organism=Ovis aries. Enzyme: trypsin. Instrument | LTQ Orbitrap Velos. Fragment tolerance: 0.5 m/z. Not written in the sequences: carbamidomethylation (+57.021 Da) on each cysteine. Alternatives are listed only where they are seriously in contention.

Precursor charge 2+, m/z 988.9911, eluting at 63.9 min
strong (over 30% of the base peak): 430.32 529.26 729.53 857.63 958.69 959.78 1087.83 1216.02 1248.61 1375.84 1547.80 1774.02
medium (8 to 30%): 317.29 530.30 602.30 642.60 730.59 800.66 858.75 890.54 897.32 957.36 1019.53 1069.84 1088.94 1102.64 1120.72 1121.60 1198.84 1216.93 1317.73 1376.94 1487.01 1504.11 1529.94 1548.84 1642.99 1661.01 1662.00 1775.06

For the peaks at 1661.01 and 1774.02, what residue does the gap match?
A difference of 113.01 is observed; it matches leucine or isoleucine (L/I), residue mass 113.08.

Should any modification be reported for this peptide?
No, none.

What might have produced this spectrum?
IACEQCQETGASLVLLGK
Conf.: confident, 99%
Next best: nothing close

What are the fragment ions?
317.29 y(3) or a(3); 430.32 y(4); 602.30 b(5); 642.60 y(6); 729.53 y(7); 730.59 y(7)+i; 800.66 y(8); 857.63 y(9); 858.75 y(9)+i; 890.54 b(7); 897.32 y(16)^2; 958.69 y(10); 959.78 y(10)+i; 1019.53 b(8); 1087.83 y(11); 1088.94 y(11)+i; 1102.64 b(9)-H2O; 1120.72 b(9); 1121.60 b(9)+i; 1198.84 y(12)-NH3; 1216.02 y(12); 1216.93 y(12)+i; 1248.61 b(11); 1317.73 b(12)-H2O; 1375.84 y(13); 1376.94 y(13)+i; 1547.80 b(14); 1548.84 b(14)+i; 1642.99 b(15)-H2O; 1661.01 b(15); 1774.02 b(16); 1775.06 b(16)+i

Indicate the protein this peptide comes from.
Inhibin beta A chain (INHBA, P43032), residues 242 to 259; the same sequence is also encoded elsewhere (other genes: 2).